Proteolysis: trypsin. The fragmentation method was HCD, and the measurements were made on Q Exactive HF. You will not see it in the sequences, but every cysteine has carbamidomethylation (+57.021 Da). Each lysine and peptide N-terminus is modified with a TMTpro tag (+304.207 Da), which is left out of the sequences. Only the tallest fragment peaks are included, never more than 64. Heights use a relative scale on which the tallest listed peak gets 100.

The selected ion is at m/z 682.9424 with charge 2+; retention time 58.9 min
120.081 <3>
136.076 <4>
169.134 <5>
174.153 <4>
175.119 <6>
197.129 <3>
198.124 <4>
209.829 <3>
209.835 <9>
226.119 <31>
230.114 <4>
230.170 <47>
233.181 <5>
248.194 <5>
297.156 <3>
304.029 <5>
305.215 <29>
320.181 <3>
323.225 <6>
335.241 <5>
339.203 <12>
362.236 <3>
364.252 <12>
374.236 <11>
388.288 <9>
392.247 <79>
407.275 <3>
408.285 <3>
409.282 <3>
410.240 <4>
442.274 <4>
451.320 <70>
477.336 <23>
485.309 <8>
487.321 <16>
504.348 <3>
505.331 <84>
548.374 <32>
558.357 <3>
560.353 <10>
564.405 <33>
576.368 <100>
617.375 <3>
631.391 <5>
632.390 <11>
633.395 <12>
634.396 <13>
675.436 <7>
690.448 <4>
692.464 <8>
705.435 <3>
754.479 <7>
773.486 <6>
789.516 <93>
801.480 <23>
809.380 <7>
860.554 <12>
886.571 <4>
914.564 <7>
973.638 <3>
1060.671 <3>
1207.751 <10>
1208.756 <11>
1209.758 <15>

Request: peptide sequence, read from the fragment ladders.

The precursor at m/z 682.9424 with charge 2+ has a neutral mass of 1363.870 Da.

y ions read from the C-terminal end; the starting point is water plus a proton (19.018):
y1 451.320: +432.302 = K(+304.21)
y2 564.405: +113.085 = L/I
y3 692.464: +128.059 = Q
y4 789.516: +97.052 = P
y5 860.554: +71.038 = A
y6 973.638: +113.084 = L/I
Between the last y ion and the whole peptide (MH+): 391.24 = S with the terminal +304.21

Stepping through the b ions from the N-terminus, beginning from a proton (1.007):
b1 392.247: +391.240 = S with the terminal +304.21
b2 505.331: +113.084 = L/I
b3 576.368: +71.037 = A
b5 801.480: +225.112 = tentatively P + Q, order unknown
b6 914.564: +113.084 = L/I
End of the b ladder to MH+ - H2O: 432.30 = K(+304.21)

With a calculated mass of 1363.868 Da, SLAPQIK is the matched peptide. The mass differences alone cannot distinguish L from I.

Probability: 99%
Fragment annotation:
198.12,internal-PQ-CO
226.12,internal-PQ
297.16,internal-APQ
305.22,tag ion
339.20,internal-PQI
364.25,a1
392.25,b1
410.24,internal-LAPQ
451.32,y1
477.34,a2
487.32,y6^2
505.33,b2
548.37,a3
558.36,b3-H2O
564.41,y2
576.37,b3
675.44,y3-NH3
692.46,y3
773.49,a5
789.52,y4
801.48,b5
860.55,y5
886.57,a6
914.56,b6
973.64,y6